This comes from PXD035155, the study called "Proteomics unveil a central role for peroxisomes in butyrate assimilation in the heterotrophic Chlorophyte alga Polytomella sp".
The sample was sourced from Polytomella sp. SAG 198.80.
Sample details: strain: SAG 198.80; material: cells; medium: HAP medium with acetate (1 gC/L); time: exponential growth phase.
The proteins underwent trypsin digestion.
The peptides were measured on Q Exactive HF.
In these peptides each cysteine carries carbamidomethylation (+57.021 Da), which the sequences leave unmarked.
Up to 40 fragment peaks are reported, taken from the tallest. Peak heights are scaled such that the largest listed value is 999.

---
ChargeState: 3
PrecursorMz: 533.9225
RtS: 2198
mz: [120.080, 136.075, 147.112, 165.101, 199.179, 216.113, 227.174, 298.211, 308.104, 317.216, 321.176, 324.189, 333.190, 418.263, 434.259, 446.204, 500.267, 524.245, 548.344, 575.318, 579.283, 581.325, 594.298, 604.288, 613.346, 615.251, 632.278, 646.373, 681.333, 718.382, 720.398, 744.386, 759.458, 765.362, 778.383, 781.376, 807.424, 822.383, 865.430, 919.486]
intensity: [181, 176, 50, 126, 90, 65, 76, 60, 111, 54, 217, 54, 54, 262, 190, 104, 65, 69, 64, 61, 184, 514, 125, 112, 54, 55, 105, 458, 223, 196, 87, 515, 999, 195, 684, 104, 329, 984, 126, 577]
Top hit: LLAYNCSPSFNWK
Probability correct: 0.99
Mods: only the fixed ones | Chemical formula: C74H106N18O20S | Monoisotopic mass: 1598.7551 Da | Backbone bonds with an ion: 8 of 12 | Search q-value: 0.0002 | Protein: Isocitrate lyase (PPAR00522_LOCUS6381, A0A7S0YDB3) | Observed mass: 1598.746 Da
Ions assigned:
- b7, 822.38
- y6, 778.38
- y5, 681.33
- Imm-F, 120.08
- Imm-Y, 136.08
- y4, 594.30
- internal-PSFNW, 632.28
- internal-PSFN, 446.20
- a2, 199.18
- b2, 227.17
- b5, 575.32
- b3, 298.21
- y2, 333.19
- y1, 147.11